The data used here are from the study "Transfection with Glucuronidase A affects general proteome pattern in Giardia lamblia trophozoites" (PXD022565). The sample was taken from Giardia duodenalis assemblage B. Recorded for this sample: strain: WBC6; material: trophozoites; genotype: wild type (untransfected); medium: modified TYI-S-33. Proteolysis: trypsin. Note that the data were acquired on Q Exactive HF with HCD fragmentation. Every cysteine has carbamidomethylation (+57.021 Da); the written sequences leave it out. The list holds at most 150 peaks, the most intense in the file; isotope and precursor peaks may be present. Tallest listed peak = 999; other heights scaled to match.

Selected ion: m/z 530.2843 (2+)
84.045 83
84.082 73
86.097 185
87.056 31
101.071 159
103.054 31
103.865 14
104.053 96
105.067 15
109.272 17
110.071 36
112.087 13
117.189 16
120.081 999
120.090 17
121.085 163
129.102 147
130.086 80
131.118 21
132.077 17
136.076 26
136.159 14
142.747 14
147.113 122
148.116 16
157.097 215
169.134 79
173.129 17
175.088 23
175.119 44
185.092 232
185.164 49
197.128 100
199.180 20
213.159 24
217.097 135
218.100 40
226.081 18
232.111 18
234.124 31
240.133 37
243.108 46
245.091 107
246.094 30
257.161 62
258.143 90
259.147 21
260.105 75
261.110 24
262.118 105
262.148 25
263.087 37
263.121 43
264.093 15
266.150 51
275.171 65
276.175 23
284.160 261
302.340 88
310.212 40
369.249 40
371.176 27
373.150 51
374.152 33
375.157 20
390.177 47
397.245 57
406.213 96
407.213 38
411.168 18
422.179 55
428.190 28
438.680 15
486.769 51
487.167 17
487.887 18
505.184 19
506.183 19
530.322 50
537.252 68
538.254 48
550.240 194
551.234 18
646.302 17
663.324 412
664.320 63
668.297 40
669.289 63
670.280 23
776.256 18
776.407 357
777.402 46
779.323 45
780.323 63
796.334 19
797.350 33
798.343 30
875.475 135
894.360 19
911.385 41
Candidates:
* SPVILQCSR - 0.99
Mods: only the fixed ones
Chemical formula: C44H78N14O14S
Calculated mass: 1058.5543 Da
Share of listed intensity explained: 37%
Bond coverage: 8 of 8
Protein: fructose-bisphosphate aldolase (QR46_0069, A0A132P0R7)
Residues: 57-65
Taxon: Giardia duodenalis
Stretches of unproven order: none
Explained peaks: 175.119 [y1]; 262.148 [y2]; 422.179 [y3]; 550.240 [y4]; 663.324 [y5]; 776.407 [y6]; 875.475 [y7]; 486.769 [y8^2+]; 185.092 [b2]; 284.160 [b3]; 397.245 [b4]; 646.302 [y5-17]; 266.150 [b3-18]; 157.097 [a2]; 369.249 [a4]; 310.212 [internal PVI]; 84.045 [immonium Q-17]; 86.097 [immonium L/I]; 101.071 [immonium Q]; 112.087 [immonium R-17]